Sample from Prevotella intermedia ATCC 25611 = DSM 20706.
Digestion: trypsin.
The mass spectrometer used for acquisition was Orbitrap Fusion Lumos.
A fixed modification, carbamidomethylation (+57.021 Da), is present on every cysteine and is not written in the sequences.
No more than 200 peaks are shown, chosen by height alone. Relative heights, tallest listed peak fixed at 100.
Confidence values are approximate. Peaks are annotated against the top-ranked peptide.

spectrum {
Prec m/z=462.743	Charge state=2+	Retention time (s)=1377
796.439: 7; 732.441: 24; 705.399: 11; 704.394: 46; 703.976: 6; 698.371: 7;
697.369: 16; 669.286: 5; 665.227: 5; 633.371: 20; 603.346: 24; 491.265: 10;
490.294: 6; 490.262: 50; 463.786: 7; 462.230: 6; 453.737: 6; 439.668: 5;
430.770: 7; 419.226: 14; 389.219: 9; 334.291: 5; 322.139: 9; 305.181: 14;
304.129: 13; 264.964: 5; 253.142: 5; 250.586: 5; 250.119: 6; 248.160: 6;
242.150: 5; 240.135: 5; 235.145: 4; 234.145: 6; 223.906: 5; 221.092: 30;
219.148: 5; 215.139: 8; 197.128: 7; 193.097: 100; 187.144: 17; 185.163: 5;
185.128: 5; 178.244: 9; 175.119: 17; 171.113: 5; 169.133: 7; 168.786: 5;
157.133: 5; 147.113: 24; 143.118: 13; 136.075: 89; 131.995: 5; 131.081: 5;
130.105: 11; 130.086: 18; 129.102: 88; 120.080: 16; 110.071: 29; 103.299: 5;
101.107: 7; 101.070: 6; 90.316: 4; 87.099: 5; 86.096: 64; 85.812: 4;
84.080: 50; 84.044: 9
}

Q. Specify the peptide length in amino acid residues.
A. A total of 9 residues.

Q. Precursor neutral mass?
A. (m/z − 1.00728) × 2 = 923.471 Da.

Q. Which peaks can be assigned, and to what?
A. y1 (147.113); y2 (248.160); y3 (305.181); y4 (419.226); y5 (490.262); y6 (603.346); y7 (704.394); b2 (221.092); b3 (322.139); y1-H2O (129.102); y1-NH3 (130.086); b3-H2O (304.129); a2 (193.097); parent-H2O^2 (453.737); int LA-CO (157.133); int LA (185.128); int TL-CO (187.144); int TL-H2O (197.128); int TL (215.139); K-NH3 immonium (84.080); L/I immonium (86.096); K immonium (101.107); Y immonium (136.075); L/I immonium 13C (87.099); y1-H2O 13C (130.105); y5 13C (491.265); y7 13C (705.399)

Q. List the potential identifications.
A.
1) GYTLANGTK (99%)

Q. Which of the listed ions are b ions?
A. b2 and b3.